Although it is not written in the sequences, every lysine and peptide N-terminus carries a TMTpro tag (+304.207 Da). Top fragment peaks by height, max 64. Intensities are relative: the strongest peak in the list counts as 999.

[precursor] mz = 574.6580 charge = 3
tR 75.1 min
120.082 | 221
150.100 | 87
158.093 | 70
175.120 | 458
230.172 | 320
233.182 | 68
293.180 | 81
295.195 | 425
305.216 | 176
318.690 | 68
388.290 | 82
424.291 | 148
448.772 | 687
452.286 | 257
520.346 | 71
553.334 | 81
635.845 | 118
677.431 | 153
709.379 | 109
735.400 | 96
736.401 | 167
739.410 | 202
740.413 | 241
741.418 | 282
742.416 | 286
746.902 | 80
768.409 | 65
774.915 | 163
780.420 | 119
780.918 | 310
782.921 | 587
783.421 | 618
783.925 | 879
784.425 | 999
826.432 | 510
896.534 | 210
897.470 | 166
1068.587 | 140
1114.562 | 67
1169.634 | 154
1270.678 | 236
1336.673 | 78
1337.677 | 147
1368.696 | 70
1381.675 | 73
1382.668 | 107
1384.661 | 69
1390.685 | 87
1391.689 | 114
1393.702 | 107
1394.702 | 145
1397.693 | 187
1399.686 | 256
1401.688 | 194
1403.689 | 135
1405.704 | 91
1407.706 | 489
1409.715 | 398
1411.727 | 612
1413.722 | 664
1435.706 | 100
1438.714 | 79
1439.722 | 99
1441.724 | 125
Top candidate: FTTGDAMSKR
Certainty: very high
Formula: C62[13C]14H126N16[15N]4O22S
Calculated mass: 1720.9427 Da
Share of listed intensity explained: 26%
Cleavages seen: 6 of 9
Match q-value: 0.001
Source protein: Coactosin-like protein (Cotl1, Q9CQI6)
Residues: 64-73
Organism: Mus musculus
Neutral mass: 1720.952 Da
Peak assignments: {"imm. F": 120.082, "y1-NH3": 158.093, "y1": 175.120, "whole tag": 305.216, "a1": 424.291, "y5++": 448.772, "b1": 452.286, "b2": 553.334, "y9++": 635.845, "y3-NH3": 677.431, "b5": 826.432, "y5": 896.534, "b6": 897.470, "y7": 1068.587, "y8": 1169.634, "y9": 1270.678}

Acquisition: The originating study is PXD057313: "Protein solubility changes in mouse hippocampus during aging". Sampled organism(s): Mus musculus. Sample conditions: run type: fraction series; material: hippocampus; fraction: 13. Enzyme: trypsin. Precursors were fragmented using HCD; instrument: Orbitrap Exploris 480.